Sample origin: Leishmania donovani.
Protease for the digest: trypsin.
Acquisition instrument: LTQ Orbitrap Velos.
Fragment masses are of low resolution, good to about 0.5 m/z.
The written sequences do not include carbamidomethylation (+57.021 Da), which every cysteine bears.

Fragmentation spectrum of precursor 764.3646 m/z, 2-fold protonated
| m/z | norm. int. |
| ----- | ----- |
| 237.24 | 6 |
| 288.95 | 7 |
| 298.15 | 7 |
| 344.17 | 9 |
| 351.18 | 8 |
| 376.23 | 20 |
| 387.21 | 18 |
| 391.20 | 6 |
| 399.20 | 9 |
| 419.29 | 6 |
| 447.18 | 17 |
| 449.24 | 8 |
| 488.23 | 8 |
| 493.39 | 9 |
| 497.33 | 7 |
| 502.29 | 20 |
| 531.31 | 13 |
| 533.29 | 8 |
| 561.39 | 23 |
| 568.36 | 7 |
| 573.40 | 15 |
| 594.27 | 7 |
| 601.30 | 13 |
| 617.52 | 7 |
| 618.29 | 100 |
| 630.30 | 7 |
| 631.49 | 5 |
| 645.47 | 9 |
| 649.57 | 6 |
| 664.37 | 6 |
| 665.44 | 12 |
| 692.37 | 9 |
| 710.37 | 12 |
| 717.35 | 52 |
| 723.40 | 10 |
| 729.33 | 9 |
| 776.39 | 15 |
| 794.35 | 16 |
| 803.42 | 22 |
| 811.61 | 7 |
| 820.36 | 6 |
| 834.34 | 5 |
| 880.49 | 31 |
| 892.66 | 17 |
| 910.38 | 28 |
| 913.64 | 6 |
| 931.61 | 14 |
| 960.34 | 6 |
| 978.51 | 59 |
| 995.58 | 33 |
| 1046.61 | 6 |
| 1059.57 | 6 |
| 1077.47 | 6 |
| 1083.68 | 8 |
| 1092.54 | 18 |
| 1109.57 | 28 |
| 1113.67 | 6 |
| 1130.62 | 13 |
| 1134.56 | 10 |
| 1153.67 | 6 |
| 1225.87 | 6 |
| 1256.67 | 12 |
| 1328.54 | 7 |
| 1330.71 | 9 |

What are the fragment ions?
y3 at 376.23; a4 at 391.20; b4 at 419.29; y4 at 447.18; b5 at 533.29; y5 at 561.39; y6-NH3 at 601.30; y6 at 618.29; b6-H2O at 630.30; y12 2+ at 664.37; y7 at 717.35; b7-NH3 at 794.35; b7 at 811.61; y8 at 880.49; b8 at 910.38; y9-NH3 at 978.51; y9 at 995.58; y10-NH3 at 1092.54; y10 at 1109.57; b11-H2O at 1134.56; y11 at 1256.67

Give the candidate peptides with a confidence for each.
VTAFNDYVGNASNR (99%)

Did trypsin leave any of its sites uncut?
None.

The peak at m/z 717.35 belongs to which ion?
m/z 717.35 represents y7, namely the last 7 residues (VGNASNR), charge 1+.

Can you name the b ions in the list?
b4, b5, b7 and b8.